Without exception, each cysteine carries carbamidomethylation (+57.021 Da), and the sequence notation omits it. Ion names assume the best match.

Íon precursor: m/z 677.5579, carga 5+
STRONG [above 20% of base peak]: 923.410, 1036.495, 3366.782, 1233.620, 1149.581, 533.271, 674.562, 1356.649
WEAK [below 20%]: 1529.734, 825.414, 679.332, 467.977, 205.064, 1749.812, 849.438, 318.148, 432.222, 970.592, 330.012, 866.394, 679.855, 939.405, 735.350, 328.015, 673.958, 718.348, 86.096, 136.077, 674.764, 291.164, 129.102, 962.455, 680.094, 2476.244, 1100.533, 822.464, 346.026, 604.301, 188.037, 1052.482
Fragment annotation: 432.222: y4, 533.271: y5 +T, 604.301: y6 +A, 718.348: y7 +N, 1100.533: y11, 1529.734: y15, 1749.812: y17 +GY, 825.414: y24(3+), 866.394: y17-18(2+), 822.464: b8-17, 673.958: precursor-18(5+), 86.096: imm. L/I, 136.077: imm. Y
ID: QVLVKDGVAPSRITAVGYGESRPVADNATEAGR (good, 90%)
Modified residues: none
Precursor error: -1.8 ppm
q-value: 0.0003
Measured neutral mass: 3382.753 Da
Residues whose order the peaks leave open: Q1-A9, P10-V16, G17-Y18, G19-R22, P23-D26, E30-R33
Probable co-eluting peptide: GM(+15.99)ILGMEDTVSGK, charge 2, m/z 677.32; its peaks: 205.064: b2, 291.164: y3, 318.148: b3, 735.350: y7, 923.410: y9, 1036.495: y10, 1149.581: y11

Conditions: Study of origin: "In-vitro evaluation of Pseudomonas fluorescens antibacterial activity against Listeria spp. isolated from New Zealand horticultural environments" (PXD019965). Species: Pseudomonas fluorescens. Digestion protease: trypsin. Mass spectrometer used: TripleTOF 6600.